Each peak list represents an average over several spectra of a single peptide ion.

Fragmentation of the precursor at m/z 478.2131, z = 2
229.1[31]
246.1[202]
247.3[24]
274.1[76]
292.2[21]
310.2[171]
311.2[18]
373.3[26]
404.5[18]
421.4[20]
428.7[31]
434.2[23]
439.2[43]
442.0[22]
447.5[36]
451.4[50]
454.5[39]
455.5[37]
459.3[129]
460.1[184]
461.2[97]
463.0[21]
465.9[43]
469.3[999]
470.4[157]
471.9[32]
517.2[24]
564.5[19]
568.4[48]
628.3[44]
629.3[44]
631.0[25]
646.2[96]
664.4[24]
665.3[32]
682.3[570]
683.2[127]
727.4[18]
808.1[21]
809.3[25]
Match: C(cam)INEEYK
Estimated confidence: near certain, 99%
PTMs: carbamidomethylation on C1
Molecular formula: C40H62N10O15S
Explained intensity: 69%
Bonds covered: 5 of 6
Source protein: RbAp48-related WD40 repeat-containing protein prw1 (prw1, O14021)
Species: Schizosaccharomyces pombe
Residues the ladder does not order: C1-I2
Fragment assignments:
229.1[31] = ?
246.1[202] = a2
247.3[24] = ?
274.1[76] = b2
292.2[21] = y2-18
310.2[171] = y2
311.2[18] = ?
373.3[26] = ?
404.5[18] = ?
421.4[20] = ?
428.7[31] = ?
434.2[23] = ?
439.2[43] = y3
442.0[22] = ?
447.5[36] = ?
451.4[50] = ?
454.5[39] = ?
455.5[37] = ?
459.3[129] = ?
460.1[184] = ?
461.2[97] = ?
463.0[21] = ?
465.9[43] = ?
469.3[999] = prec-18(2+)
470.4[157] = ?
471.9[32] = ?
517.2[24] = b4
564.5[19] = ?
568.4[48] = y4
628.3[44] = b5-18
629.3[44] = b5-17
631.0[25] = ?
646.2[96] = b5
664.4[24] = ?
665.3[32] = y5-17
682.3[570] = y5
683.2[127] = y5 M+1
727.4[18] = ?
808.1[21] = ?
809.3[25] = b6

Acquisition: Sample from Schizosaccharomyces pombe. How were the ions fragmented? By CID. Fragment tolerance: 0.5 m/z.